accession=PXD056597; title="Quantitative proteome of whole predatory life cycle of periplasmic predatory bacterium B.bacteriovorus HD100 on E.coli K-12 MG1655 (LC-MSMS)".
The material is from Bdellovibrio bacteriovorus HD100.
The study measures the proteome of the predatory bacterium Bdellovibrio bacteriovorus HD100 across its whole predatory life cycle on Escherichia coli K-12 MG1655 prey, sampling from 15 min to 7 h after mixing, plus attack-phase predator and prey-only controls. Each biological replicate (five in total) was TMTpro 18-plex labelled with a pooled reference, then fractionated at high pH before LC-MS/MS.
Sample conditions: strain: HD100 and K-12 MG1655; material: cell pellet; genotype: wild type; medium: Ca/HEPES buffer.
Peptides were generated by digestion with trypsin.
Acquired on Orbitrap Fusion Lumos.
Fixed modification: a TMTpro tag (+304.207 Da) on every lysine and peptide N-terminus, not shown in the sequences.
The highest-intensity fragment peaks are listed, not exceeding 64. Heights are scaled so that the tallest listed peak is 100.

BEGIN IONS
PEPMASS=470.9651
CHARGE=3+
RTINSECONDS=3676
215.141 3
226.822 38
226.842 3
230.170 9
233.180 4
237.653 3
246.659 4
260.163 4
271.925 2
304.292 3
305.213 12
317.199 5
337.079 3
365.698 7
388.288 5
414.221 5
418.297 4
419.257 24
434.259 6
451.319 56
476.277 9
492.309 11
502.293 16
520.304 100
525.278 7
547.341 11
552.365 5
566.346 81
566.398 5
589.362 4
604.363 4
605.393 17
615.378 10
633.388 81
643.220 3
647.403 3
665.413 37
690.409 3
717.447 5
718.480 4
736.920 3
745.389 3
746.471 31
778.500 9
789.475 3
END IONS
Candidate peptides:
1. NTLLVDK, firm
Molecular formula: C51[13C]14H113N11[15N]4O18 | Calculated monoisotopic mass: 1409.8739 Da | Precursor mass error: -0.3 ppm | Protein match: DNA-directed RNA polymerase subunit beta (rpoB, Q6MJ09) | Residues: 369-375 | Protein's organism: Bdellovibrio bacteriovorus | Neutral mass: 1409.873 Da
Assignments:
m/z 305.213: whole tag
m/z 419.257: b1
m/z 451.319: y1
m/z 492.309: a2
m/z 502.293: b2-H2O
m/z 520.304: b2
m/z 566.346: y2
m/z 605.393: a3
m/z 615.378: b3-H2O
m/z 633.388: b3
m/z 647.403: y3-H2O
m/z 665.413: y3
m/z 718.480: a4
m/z 746.471: b4
m/z 778.500: y4